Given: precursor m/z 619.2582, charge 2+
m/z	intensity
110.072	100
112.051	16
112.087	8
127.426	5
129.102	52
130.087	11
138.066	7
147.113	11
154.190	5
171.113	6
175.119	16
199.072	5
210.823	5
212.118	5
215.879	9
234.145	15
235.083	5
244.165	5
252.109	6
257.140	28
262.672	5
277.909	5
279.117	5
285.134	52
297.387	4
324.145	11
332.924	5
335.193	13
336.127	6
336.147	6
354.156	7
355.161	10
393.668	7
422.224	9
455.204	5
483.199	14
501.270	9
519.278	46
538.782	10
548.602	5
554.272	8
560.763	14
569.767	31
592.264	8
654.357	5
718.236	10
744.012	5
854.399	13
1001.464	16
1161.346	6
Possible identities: unassigned
Measured neutral mass: 1236.502 Da

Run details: Sample organism: Homo sapiens. MS used: Q Exactive HF.